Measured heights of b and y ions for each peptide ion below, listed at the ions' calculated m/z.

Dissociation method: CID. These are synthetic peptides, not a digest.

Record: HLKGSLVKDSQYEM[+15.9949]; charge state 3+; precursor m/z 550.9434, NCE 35
166.05, 19 "y1"
190.13, 1 "b3^2"
251.15, 12 "b2"
262.15, 1 "b5^2"
295.10, 14 "y2"
379.25, 2 "b3"
436.27, 2 "b4"
458.16, 26 "y3"
458.69, 26 "y7^2"
489.79, 12 "b9^2"
508.22, 3 "y8^2"
533.31, 12 "b10^2"
564.77, 1 "y9^2"
586.22, 3 "y4"
608.28, 1 "y10^2"
636.38, 6 "b6"
636.79, 6 "y11^2"
673.25, 6 "y5"
678.87, 100 "b12^2"
700.84, 3 "y12^2"
735.45, 41 "b7"
757.38, 6 "y13^2"
788.28, 7 "y6"
863.55, 3 "b8"
916.37, 10 "y7"
978.57, 2 "b9"
1015.44, 2 "y8"
1065.61, 1 "b10"
1128.52, 1 "y9"
1193.66, 1 "b11"
1215.56, 1 "y10"
1272.58, 1 "y11"

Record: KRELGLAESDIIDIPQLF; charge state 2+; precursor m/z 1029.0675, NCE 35
407.23, 1 "y3"
414.25, 1 "b3"
504.28, 50 "y4"
527.33, 2 "b4"
550.29, 4 "b10^2"
584.35, 2 "b5"
617.37, 26 "y5"
663.37, 6 "b12^2"
697.44, 6 "b6"
720.89, 5 "b13^2"
732.39, 4 "y6"
768.47, 5 "b7"
777.43, 13 "b14^2"
825.96, 6 "b15^2"
845.48, 15 "y7"
889.99, 35 "b16^2"
897.52, 16 "b8"
946.53, 79 "b17^2"
958.56, 6 "y8"
984.55, 10 "b9"
1073.59, 1 "y9"
1099.57, 22 "b10"
1160.62, 3 "y10"
1212.66, 11 "b11"
1289.66, 1 "y11"
1325.74, 21 "b12"
1440.77, 59 "b13"
1473.78, 1 "y13"
1530.81, 1 "y14"
1553.85, 100 "b14"
1643.89, 1 "y15"
1772.93, 1 "y16"
1778.96, 1 "b16"

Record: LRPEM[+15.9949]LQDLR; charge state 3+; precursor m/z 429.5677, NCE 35
175.12, 8 "y1"
184.13, 1 "b3^2"
248.65, 1 "b4^2"
266.15, 7 "y4^2"
270.19, 31 "b2"
288.20, 47 "y2"
322.17, 87 "b5^2"
322.69, 87 "y5^2"
367.25, 2 "b3"
378.71, 71 "b6^2"
396.21, 8 "y6^2"
403.23, 100 "y3"
442.74, 75 "b7^2"
496.29, 8 "b4"
500.25, 53 "b8^2"
509.26, 53 "y8^2"
531.29, 82 "y4"
556.79, 6 "b9^2"
587.31, 9 "y9^2"
643.32, 41 "b5"
644.37, 43 "y5"
756.41, 9 "b6"
791.41, 1 "y6"
999.49, 1 "b8"

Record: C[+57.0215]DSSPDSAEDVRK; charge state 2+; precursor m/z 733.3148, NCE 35
276.06, 31 "b2"
303.21, 24 "y2"
359.20, 3 "y6^2"
363.10, 21 "b3"
402.28, 80 "y3"
450.13, 32 "b4"
460.23, 8 "y8^2"
517.31, 35 "y4"
547.18, 7 "b5"
552.27, 17 "y10^2"
646.35, 47 "y5"
653.30, 13 "y12^2"
662.21, 46 "b6"
749.24, 6 "b7"
804.42, 75 "y7"
820.28, 11 "b8"
919.45, 18 "y8"
949.32, 17 "b9"
1016.50, 100 "y9"
1064.35, 25 "b10"
1103.53, 22 "y10"
1163.42, 6 "b11"
1190.56, 14 "y11"
1305.59, 2 "y12"
1319.52, 4 "b12"

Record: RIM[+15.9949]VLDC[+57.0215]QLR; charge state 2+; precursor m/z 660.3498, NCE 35
270.19, 1 "b2"
288.20, 1 "y2"
315.19, 1 "b5^2"
346.16, 1 "y5^2"
372.71, 1 "b6^2"
416.26, 1 "y3"
417.23, 1 "b3"
452.24, 1 "y7^2"
452.72, 1 "b7^2"
516.30, 3 "b4"
516.75, 3 "b8^2"
573.29, 3 "b9^2"
576.29, 100 "y4"
691.32, 4 "y5"
744.41, 64 "b6"
804.40, 2 "y6"
903.47, 2 "y7"
904.44, 2 "b7"
1032.50, 5 "b8"
1050.51, 1 "y8"
1145.58, 6 "b9"
1163.59, 3 "y9"

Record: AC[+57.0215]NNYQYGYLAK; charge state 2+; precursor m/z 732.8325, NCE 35
218.15, 7 "y2"
232.08, 14 "b2"
331.23, 32 "y3"
346.12, 5 "b3"
421.72, 1 "y7^2"
460.16, 15 "b4"
494.30, 21 "y4"
503.26, 1 "y8^2"
551.32, 87 "y5"
560.28, 1 "y9^2"
617.30, 11 "y10^2"
623.22, 46 "b5"
697.31, 31 "y11^2"
714.38, 95 "y6"
751.28, 13 "b6"
842.44, 93 "y7"
914.35, 19 "b7"
971.37, 8 "b8"
1005.50, 58 "y8"
1119.55, 34 "y9"
1134.43, 27 "b9"
1233.59, 100 "y10"
1247.52, 24 "b10"
1318.55, 24 "b11"

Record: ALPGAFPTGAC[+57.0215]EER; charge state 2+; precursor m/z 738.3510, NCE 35
282.18, 1 "b3"
304.16, 1 "y2"
339.20, 1 "b4"
410.24, 2 "b5"
433.20, 1 "y3"
460.20, 1 "y8^2"
533.73, 1 "y9^2"
557.31, 8 "b6"
593.23, 1 "y4"
646.29, 100 "y12^2"
654.36, 1 "b7"
664.27, 1 "y5"
702.83, 1 "y13^2"
721.29, 1 "y6"
755.41, 1 "b8"
812.43, 1 "b9"
822.34, 1 "y7"
883.47, 1 "b10"
919.39, 14 "y8"
1043.50, 1 "b11"
1066.46, 5 "y9"
1137.50, 1 "y10"
1172.54, 1 "b12"
1194.52, 1 "y11"
1291.57, 1 "y12"
1301.58, 1 "b13"

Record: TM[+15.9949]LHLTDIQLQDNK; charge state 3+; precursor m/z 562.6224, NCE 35
249.09, 2 "b2"
250.12, 1 "b4^2"
252.62, 1 "y4^2"
261.16, 14 "y2"
306.66, 1 "b5^2"
309.17, 11 "y5^2"
357.19, 7 "b6^2"
362.17, 2 "b3"
373.20, 11 "y6^2"
376.18, 17 "y3"
414.70, 20 "b7^2"
429.74, 6 "y7^2"
471.24, 52 "b8^2"
487.25, 13 "y8^2"
499.23, 4 "b4"
504.24, 56 "y4"
535.27, 85 "b9^2"
537.77, 3 "y9^2"
591.81, 46 "b10^2"
594.32, 3 "y10^2"
612.32, 3 "b5"
617.33, 100 "y5"
655.84, 22 "b11^2"
662.85, 2 "y11^2"
713.36, 25 "b12^2"
713.37, 25 "b6"
719.39, 11 "y12^2"
745.38, 42 "y6"
792.91, 2 "y13^2"
828.39, 30 "b7"
858.47, 3 "y7"
941.48, 30 "b8"
973.49, 2 "y8"
1069.53, 18 "b9"
1074.54, 1 "y9"
1182.62, 3 "b10"
1187.63, 1 "y10"
1425.70, 1 "b12"

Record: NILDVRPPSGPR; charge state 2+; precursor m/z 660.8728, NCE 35
228.13, 2 "b2"
272.17, 1 "y2"
305.67, 2 "y6^2"
329.19, 1 "y3"
341.22, 2 "b3"
356.21, 1 "b6^2"
383.72, 4 "y7^2"
416.23, 2 "y4"
433.25, 100 "y8^2"
453.26, 1 "b8^2"
456.25, 2 "b4"
490.77, 2 "y9^2"
513.28, 2 "y5"
525.29, 1 "b10^2"
547.31, 4 "y10^2"
555.31, 1 "b5"
603.85, 2 "y11^2"
610.33, 46 "y6"
711.41, 15 "b6"
766.43, 1 "y7"
808.47, 1 "b7"
865.50, 2 "y8"
905.52, 1 "b8"
980.53, 2 "y9"
992.55, 1 "b9"
1049.57, 2 "b10"
1093.61, 1 "y10"
1146.63, 2 "b11"

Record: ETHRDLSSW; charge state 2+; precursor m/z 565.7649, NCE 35
205.10, 53 "y1"
231.10, 2 "b2"
292.13, 68 "y2"
320.15, 2 "b5^2"
368.16, 31 "b3"
376.69, 8 "b6^2"
379.16, 23 "y3"
382.19, 1 "y6^2"
420.20, 11 "b7^2"
450.72, 100 "y7^2"
463.72, 50 "b8^2"
492.25, 8 "y4"
501.24, 40 "y8^2"
524.26, 12 "b4"
607.27, 4 "y5"
639.28, 10 "b5"
752.37, 54 "b6"
763.37, 30 "y6"
839.40, 31 "b7"
900.43, 13 "y7"
926.43, 23 "b8"
1001.48, 1 "y8"

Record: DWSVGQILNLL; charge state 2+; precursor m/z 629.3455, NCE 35
245.19, 34 "y2"
302.11, 10 "b2"
359.23, 9 "y3"
389.15, 7 "b3"
472.31, 22 "y4"
488.21, 100 "b4"
545.24, 39 "b5"
585.40, 81 "y5"
673.29, 8 "b6"
713.46, 47 "y6"
770.48, 7 "y7"
786.38, 12 "b7"
869.55, 11 "y8"
899.46, 9 "b8"
956.58, 6 "y9"
1013.51, 54 "b9"
1126.59, 24 "b10"
1142.66, 1 "y10"

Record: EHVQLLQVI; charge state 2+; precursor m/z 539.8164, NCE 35
231.17, 11 "y2"
267.11, 1 "b2"
304.16, 1 "b5^2"
359.23, 11 "y3"
366.18, 1 "b3"
424.73, 9 "b7^2"
472.31, 4 "y4"
474.27, 100 "b8^2"
475.30, 2 "y8^2"
494.24, 3 "b4"
585.40, 2 "y5"
607.32, 5 "b5"
713.46, 1 "y6"
720.40, 18 "b6"
812.52, 1 "y7"
848.46, 29 "b7"
947.53, 10 "b8"
949.58, 1 "y8"

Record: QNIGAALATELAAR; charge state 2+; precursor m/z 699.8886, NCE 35
243.11, 8 "b2"
246.16, 8 "y2"
317.19, 11 "y3"
356.19, 15 "b3"
366.21, 1 "y7^2"
413.21, 2 "b4"
430.28, 16 "y4"
458.27, 1 "y9^2"
484.25, 7 "b5"
493.79, 1 "y10^2"
522.30, 2 "y11^2"
555.29, 8 "b6"
559.32, 20 "y5"
578.84, 6 "y12^2"
635.86, 2 "y13^2"
660.37, 58 "y6"
668.37, 13 "b7"
731.40, 100 "y7"
739.41, 7 "b8"
840.46, 4 "b9"
844.49, 77 "y8"
915.53, 73 "y9"
969.50, 4 "b10"
986.56, 16 "y10"
1043.58, 74 "y11"
1082.58, 5 "b11"
1153.62, 6 "b12"
1156.67, 20 "y12"
1224.66, 3 "b13"
1270.71, 1 "y13"

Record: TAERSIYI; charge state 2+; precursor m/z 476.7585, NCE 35
173.09, 9 "b2"
273.14, 1 "b5^2"
295.17, 72 "y2"
302.13, 3 "b3"
326.19, 1 "y5^2"
329.68, 1 "b6^2"
390.72, 1 "y6^2"
408.25, 2 "y3"
411.21, 41 "b7^2"
426.23, 2 "y7^2"
458.24, 12 "b4"
495.28, 1 "y4"
545.27, 3 "b5"
651.38, 5 "y5"
658.35, 100 "b6"
780.43, 31 "y6"
821.42, 85 "b7"
851.46, 1 "y7"